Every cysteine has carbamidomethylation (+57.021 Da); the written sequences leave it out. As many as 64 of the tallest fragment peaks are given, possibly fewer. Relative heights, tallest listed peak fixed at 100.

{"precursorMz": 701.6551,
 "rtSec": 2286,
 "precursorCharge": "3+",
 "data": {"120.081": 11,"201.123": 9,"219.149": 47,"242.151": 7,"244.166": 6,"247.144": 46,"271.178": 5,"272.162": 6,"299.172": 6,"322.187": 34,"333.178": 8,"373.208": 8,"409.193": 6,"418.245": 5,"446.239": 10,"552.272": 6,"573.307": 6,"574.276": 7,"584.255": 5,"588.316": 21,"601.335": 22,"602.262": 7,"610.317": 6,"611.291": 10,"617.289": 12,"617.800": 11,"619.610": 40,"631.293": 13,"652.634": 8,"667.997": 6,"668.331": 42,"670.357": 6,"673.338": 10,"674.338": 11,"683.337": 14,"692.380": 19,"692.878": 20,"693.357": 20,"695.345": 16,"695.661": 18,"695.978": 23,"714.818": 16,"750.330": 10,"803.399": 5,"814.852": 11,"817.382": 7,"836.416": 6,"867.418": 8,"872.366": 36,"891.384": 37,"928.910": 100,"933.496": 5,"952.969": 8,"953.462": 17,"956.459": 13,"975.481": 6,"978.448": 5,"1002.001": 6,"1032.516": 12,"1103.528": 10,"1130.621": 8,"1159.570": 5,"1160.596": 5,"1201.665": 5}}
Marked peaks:
mz,ion
322.187,y2 +FR
574.276,y4 +HD
631.293,y5 +G
817.382,y6 +W
409.193,y6^2+
714.818,y11^2+
750.330,y12^2+ +A
814.852,y13^2+ +E
872.366,y14^2+ +D
928.910,y15^2+ +I
619.610,y15^3+
978.448,y16^2+ +V
652.634,y16^3+
247.144,b2 +FV
891.384,b15^2+
219.149,a2
695.661,precursor-18^3+
695.978,precursor-17^3+
120.081,immonium F
Putative peptide: FVIDEAHCVSQWGHDFR
Reliability: almost certain
Mods: only the fixed ones
Formula: C94H131N27O27S
Error: +0.3 ppm
Precursor neutral mass: 2101.943 Da
Order taken from the database: H7-Q11, H14-D15, F16-R17

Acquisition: Experimental condition: run type: standard. Fragmentation used: HCD. Source: synthetic peptides.